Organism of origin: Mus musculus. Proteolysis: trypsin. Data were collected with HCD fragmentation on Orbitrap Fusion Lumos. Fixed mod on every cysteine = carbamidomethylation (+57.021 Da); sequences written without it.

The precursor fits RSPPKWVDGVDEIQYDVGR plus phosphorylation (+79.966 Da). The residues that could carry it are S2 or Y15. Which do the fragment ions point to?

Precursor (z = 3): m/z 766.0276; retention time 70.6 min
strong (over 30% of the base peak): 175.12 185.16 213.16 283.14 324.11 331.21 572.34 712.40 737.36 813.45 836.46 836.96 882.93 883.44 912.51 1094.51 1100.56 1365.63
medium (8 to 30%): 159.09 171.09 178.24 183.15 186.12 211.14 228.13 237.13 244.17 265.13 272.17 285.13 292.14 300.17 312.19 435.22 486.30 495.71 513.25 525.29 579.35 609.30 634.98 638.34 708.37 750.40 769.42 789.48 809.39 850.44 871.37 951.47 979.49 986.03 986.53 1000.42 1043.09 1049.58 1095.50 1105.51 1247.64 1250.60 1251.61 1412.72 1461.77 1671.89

ion(s): b2 at 324.11, y9 at 1094.51 and y12 at 1365.63 | fits: S2 | does not fit: Y15. Localized to S2: RS(ph)PPKWVDGVDEIQYDVGR.

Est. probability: 0.90
Assignments: 175.12 y1; 331.21 y3; 609.30 y5; 737.36 y6; 850.44 y7; 979.49 y8; 1094.51 y9; 1250.60 y11; 1365.63 y12; 324.11 b2; 1461.77 b13-H3PO4; 159.09 W immonium; 1251.61 y11+i